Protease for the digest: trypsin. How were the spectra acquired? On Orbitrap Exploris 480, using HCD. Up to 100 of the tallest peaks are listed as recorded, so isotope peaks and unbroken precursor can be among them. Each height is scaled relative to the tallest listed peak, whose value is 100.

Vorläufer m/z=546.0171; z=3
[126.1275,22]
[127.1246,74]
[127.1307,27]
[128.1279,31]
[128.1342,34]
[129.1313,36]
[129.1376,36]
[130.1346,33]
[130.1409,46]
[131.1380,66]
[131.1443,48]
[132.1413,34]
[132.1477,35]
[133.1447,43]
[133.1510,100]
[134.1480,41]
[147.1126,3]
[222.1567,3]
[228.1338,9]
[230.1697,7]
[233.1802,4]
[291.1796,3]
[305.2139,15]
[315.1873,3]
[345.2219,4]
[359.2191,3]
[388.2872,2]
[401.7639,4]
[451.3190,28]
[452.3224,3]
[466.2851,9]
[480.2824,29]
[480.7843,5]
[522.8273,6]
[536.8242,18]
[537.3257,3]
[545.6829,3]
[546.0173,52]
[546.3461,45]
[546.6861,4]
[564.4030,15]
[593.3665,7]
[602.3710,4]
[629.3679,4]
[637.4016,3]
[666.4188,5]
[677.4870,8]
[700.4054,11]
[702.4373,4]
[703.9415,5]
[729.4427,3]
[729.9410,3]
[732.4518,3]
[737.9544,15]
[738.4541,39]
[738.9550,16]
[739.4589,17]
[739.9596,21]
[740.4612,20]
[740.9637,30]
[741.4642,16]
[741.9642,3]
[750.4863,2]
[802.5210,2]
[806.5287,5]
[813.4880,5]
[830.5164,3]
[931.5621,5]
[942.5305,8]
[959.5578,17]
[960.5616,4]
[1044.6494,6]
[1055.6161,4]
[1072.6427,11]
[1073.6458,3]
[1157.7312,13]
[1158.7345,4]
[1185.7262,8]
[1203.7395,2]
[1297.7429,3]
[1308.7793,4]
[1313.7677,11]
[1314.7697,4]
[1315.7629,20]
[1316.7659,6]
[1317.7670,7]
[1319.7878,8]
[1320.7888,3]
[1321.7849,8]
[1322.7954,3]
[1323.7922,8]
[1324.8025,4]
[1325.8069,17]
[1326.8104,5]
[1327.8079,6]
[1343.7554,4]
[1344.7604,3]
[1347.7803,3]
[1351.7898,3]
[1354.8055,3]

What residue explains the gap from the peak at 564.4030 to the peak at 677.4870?
The gap is 113.0840, which matches leucine or isoleucine (L/I), residue mass 113.0841.

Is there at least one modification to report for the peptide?
Yes: a TMTpro tag on the N-terminus and a TMTpro tag on K9.

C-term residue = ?
Lysine [K].

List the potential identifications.
1. [TMTpro]-RQGALELIK[TMTpro] | 99%

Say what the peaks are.
451.3190: y1 | 564.4030: y2 | 677.4870: y3 | 806.5287: y4 | 359.2191: b4++ | 830.5164: b5 | 959.5578: b6 | 480.2824: b6++ | 1072.6427: b7 | 536.8242: b7++ | 1185.7262: b8 | 593.3665: b8++ | 629.3679: b3-NH3 | 315.1873: b3-NH3++ | 700.4054: b4-NH3 | 813.4880: b5-NH3 | 942.5305: b6-NH3 | 1055.6161: b7-NH3 | 802.5210: a5 | 931.5621: a6 | 1044.6494: a7 | 1157.7312: a8 | 546.0173: precursor+++ | 305.2139: tag ion | 126.1275: reporter | 127.1246: reporter | 127.1307: reporter | 128.1279: reporter | 128.1342: reporter | 129.1313: reporter | 129.1376: reporter | 130.1346: reporter | 130.1409: reporter | 131.1380: reporter | 131.1443: reporter | 132.1413: reporter | 132.1477: reporter | 133.1447: reporter | 133.1510: reporter | 134.1480: reporter | 452.3224: y1 isotope | 480.7843: b6++ isotope | 537.3257: b7++ isotope | 960.5616: b6 isotope | 1073.6458: b7 isotope | 1158.7345: a8 isotope

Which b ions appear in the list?
b4, b5, b6, b7 and b8.

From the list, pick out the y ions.
y1, y2, y3 and y4.

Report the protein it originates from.
Complement C3 (C3, P01024), residues 1042 to 1050.

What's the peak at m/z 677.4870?
The ion at m/z 677.4870 is y3, corresponding to the last 3 residues (LIK), charge 1+.